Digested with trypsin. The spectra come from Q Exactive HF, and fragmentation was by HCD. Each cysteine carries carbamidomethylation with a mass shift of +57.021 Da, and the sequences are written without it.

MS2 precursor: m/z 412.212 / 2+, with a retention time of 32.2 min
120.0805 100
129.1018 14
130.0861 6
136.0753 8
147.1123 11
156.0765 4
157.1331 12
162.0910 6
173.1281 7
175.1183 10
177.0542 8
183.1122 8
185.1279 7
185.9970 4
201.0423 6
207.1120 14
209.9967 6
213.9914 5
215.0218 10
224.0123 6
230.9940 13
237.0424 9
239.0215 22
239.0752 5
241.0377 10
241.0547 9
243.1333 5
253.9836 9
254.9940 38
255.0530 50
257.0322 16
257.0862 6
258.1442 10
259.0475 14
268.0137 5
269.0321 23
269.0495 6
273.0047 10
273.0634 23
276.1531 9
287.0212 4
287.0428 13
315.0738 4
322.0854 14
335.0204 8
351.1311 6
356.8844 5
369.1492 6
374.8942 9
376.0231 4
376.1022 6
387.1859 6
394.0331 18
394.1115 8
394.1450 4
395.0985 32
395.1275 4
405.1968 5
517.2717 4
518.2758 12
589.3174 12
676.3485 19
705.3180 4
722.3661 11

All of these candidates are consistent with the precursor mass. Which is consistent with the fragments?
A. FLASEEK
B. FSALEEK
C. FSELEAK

It is B, FSALEEK.

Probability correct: 0.99
Matched peaks: 120.0805 [imm(F)], 129.1018 [y1-H2O+], 130.0861 [y1-NH3+], 147.1123 [y1+], 207.1120 [a2+], 258.1442 [y2-H2O+], 276.1531 [y2+], 387.1859 [y3-H2O+], 405.1968 [y3+], 518.2758 [y4+], 589.3174 [y5+], 676.3485 [y6+]